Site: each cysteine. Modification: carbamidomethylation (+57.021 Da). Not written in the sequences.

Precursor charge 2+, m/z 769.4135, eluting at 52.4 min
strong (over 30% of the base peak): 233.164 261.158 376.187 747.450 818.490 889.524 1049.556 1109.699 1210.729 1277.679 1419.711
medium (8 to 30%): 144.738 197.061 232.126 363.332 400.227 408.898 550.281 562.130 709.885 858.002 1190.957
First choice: FLDLCAAFLAQLR, high
Theoretical neutral mass: 1536.8123 Da | Precursor mass error: +0.1 ppm | Bond coverage: 6 of 12 | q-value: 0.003 | Peptide ends: one end was not made by the enzyme
Annotation:
747.450: y(6)
818.490: y(7)
889.524: y(8)
1049.556: y(9)
1277.679: y(11)
261.158: b(2)
376.187: b(3)
233.164: a(2)

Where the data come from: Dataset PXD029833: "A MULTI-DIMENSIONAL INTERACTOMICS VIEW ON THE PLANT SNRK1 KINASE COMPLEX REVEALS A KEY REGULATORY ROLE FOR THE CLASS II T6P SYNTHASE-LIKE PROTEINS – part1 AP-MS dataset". Sample: Arabidopsis thaliana. Peptides were produced with trypsin as the protease.